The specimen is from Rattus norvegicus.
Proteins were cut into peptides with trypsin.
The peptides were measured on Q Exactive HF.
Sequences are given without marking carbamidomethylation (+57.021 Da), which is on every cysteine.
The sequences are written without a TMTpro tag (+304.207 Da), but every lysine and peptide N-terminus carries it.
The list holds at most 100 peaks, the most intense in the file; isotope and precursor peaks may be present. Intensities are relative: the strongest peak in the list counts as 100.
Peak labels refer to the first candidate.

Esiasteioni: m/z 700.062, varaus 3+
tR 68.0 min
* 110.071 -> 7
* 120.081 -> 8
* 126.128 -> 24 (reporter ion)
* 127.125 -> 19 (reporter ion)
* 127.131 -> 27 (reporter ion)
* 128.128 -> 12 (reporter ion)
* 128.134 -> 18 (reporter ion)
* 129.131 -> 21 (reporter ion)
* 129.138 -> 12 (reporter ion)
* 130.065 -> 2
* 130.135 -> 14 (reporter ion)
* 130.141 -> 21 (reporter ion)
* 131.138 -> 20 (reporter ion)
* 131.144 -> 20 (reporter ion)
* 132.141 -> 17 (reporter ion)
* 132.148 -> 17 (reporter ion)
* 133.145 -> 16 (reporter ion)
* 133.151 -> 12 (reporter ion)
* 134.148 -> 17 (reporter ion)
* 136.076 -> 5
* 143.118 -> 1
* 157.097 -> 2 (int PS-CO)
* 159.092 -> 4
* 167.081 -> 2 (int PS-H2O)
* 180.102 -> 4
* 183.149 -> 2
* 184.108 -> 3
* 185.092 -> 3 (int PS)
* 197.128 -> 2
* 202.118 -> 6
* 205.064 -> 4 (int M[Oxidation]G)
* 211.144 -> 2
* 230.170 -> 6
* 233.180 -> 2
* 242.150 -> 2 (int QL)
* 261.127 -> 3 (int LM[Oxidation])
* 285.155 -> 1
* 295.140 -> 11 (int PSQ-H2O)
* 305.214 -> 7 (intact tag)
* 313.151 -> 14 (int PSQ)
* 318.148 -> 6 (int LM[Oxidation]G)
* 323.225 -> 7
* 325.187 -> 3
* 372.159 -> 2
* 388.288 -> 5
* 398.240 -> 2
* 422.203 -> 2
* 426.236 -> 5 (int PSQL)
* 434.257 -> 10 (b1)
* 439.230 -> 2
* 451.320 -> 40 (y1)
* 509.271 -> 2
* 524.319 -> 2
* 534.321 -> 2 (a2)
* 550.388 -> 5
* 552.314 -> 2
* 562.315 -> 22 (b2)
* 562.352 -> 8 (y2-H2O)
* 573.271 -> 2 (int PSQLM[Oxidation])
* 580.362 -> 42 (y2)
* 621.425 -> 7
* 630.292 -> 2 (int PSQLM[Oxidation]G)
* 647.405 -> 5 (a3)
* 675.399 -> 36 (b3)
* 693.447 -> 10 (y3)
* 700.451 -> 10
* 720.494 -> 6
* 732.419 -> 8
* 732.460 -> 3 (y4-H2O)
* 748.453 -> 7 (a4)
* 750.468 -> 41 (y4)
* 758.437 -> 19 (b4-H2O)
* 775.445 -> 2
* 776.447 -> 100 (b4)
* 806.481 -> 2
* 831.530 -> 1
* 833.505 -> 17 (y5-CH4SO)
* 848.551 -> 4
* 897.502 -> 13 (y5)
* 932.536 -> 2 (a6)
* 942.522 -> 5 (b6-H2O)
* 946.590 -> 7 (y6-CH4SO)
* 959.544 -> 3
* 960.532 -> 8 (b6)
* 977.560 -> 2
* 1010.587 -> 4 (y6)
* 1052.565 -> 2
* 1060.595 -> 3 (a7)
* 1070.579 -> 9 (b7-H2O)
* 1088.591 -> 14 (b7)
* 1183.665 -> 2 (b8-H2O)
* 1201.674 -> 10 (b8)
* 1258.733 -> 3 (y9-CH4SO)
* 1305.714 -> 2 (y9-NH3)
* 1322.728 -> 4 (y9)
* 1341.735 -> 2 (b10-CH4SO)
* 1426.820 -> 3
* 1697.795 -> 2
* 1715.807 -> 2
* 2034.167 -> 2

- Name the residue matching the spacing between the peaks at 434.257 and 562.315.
  The peaks are 128.058 apart, matching glutamine (Q) with residue mass 128.059.

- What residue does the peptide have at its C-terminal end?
  That is lysine (K).

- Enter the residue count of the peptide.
  Number of residues: 13.

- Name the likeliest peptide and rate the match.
  EQLTPSQLM[Oxidation]GLEK 0.99

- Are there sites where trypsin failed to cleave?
  No.

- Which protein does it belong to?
  Transcription factor A, mitochondrial (Tfam, Q91ZW1), residues 118 to 130.